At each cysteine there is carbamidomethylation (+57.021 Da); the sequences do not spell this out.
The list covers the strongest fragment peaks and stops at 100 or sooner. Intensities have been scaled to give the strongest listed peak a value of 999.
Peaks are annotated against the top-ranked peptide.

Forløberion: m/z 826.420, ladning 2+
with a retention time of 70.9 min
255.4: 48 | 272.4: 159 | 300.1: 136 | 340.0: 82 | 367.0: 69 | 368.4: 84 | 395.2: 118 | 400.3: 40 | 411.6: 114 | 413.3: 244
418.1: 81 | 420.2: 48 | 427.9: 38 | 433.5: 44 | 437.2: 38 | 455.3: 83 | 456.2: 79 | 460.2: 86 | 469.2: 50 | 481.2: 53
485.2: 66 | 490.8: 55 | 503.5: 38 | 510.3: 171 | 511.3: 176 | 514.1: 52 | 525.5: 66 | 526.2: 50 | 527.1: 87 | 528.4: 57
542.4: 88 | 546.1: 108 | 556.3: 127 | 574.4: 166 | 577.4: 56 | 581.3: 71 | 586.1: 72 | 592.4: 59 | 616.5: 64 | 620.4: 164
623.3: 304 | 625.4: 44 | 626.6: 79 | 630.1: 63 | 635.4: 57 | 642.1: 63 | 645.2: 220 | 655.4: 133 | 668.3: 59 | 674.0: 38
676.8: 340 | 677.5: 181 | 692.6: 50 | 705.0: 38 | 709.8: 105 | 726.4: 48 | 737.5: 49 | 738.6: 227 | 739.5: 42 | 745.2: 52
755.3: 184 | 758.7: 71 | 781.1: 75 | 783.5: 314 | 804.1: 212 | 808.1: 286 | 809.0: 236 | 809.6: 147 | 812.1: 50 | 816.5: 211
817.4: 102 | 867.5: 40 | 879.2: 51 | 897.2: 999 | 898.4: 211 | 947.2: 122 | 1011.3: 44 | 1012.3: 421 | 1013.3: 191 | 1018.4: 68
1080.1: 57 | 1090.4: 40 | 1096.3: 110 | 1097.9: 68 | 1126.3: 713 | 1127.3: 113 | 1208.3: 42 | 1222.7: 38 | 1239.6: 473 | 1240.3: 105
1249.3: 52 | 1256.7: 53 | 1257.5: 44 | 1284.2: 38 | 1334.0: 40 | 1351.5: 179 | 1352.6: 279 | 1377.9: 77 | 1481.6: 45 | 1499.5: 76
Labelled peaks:
y5	455.3
y6 +T	556.3
y9 +PED	897.2
y10 +D	1012.3
y11 +N	1126.3
y12 +L	1239.6
y12^2	620.4
y13 +L	1352.6
y13^2	676.8
b2 +WL	300.1
b3 +L	413.3
b6 +LND	755.3
b9 +PED	1096.3
b14	1499.5
y5-H2O	437.2
b3-H2O	395.2
b5-NH3	623.3
b14-H2O	1481.6
y9+i	898.4
y10+i	1013.3
y11+i	1127.3
Shortlist: {"WLLLNDPEDTSSGAK(+6.02)": "99%"}
Modifications: a heavy SILAC label on K15; Calculated mass: 1650.8196 Da; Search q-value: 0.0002; Protein match: Myoferlin (Myof, Q69ZN7); Protein positions: 299-313; Organism: Mus musculus; Observed mass: 1650.825 Da

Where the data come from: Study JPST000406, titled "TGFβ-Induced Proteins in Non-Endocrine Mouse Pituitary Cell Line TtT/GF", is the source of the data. Species: Mus musculus. Conditions of this sample: strain: TtT/GF; material: cultured cells; silac mix: vehicle (light) and SB431542 TGFβ receptor I inhibitor (heavy); fraction: fraction 1. The peptides result from digestion with trypsin. The measurements were made on LTQ Orbitrap. Low-resolution MS/MS; allow 0.5 m/z on fragment masses.